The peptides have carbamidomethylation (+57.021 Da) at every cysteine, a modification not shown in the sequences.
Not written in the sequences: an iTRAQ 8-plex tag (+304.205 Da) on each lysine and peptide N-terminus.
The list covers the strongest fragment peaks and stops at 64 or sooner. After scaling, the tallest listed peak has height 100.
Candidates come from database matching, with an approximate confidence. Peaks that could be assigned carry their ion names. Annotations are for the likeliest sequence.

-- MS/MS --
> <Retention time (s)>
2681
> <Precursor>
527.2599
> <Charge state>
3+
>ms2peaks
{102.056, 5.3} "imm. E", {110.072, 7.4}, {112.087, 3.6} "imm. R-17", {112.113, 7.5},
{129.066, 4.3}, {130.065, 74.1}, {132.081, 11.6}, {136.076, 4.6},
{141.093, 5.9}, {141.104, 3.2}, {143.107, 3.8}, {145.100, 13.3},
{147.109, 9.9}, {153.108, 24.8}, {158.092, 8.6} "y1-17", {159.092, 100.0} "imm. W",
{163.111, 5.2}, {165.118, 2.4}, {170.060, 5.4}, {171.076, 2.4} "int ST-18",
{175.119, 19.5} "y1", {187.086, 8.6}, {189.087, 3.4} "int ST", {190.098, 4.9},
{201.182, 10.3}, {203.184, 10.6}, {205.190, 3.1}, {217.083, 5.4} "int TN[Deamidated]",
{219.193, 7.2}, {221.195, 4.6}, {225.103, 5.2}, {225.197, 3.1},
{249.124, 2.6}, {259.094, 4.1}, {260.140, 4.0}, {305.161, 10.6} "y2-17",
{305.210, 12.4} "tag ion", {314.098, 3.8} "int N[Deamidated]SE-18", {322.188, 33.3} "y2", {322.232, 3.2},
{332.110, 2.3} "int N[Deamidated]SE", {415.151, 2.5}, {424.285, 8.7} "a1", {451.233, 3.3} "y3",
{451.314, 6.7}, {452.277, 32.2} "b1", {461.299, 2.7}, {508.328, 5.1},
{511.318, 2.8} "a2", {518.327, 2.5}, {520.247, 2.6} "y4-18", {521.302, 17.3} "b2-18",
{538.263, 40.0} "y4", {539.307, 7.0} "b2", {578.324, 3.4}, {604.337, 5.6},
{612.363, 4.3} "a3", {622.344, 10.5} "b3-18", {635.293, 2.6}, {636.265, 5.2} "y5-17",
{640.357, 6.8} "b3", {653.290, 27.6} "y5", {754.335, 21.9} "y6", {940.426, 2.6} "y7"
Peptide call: FSTWTN[Deamidated]SEFR (confidence 0.99)
Modifications: deamidation on N6; Molecular formula: C65[13C]7H102N17[15N]O22; Precursor mass error: -2.7 ppm; Order taken from the database: none

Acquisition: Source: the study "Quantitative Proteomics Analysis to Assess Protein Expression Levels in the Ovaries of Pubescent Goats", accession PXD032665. Sample organism: Capra hircus. Peptides were generated by digestion with trypsin. Mass spectrometer: Q Exactive HF.